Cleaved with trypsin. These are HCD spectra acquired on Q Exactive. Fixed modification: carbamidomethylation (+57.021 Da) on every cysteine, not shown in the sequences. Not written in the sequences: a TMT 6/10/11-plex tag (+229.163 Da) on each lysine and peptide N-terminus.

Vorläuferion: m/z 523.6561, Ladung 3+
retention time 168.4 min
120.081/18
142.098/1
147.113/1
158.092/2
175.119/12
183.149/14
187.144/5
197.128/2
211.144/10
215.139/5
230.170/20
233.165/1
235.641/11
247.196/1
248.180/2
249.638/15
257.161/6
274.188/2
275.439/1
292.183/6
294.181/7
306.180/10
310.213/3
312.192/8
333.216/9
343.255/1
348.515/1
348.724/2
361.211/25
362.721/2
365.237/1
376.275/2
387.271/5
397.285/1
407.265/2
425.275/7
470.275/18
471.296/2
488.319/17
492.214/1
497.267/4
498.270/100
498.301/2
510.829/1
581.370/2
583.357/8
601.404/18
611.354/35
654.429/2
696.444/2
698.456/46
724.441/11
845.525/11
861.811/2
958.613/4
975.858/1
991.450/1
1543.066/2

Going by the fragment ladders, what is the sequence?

The precursor appears at m/z 523.6561 with charge 3+; its neutral mass is 1567.946 Da.

y series read C-terminus first; origin at water plus a proton (19.018):
y1 175.119: +156.101 = R
y2 274.188: +99.069 = V
y3 387.271: +113.083 = L/I
y4 488.319: +101.048 = T
y5 601.404: +113.085 = L/I
y6 698.456: +97.052 = P
y7 845.525: +147.069 = F
y8 958.613: +113.088 = L/I
Whole peptide (MH+) minus the last y ion: 610.34 = residues not identified by this step

From a start of one proton (1.007), the b ions read from the N-terminal end:
b1 361.211: +360.204 = M with the terminal +229.16
b2 498.270: +137.059 = H
b3 611.354: +113.084 = L/I
b4 724.441: +113.087 = L/I

Result: MHLLFPLTLVR, 1567.948 Da (calculated). The steps do not tell L from I, so the letters chosen there are not shown by the ladders.

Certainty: confident
Labelled peaks:
immonium F: 120.081
y1-17: 158.092
y1: 175.119
int(PL-28): 183.149
int(LT-28): 187.144
int(LT-18): 197.128
int(PL): 211.144
int(LT): 215.139
whole tag: 230.170
b2(2+): 249.638
y2-17: 257.161
y2: 274.188
int(PLT-18): 294.181
b3(2+): 306.180
int(PLT): 312.192
a1: 333.216
b1: 361.211
b4(2+): 362.721
y3: 387.271
int(PLTL): 425.275
a2: 470.275
y4-17: 471.296
y4: 488.319
b2: 498.270
a3: 583.357
y5: 601.404
b3: 611.354
a4: 696.444
y6: 698.456
b4: 724.441
y7: 845.525
y8: 958.613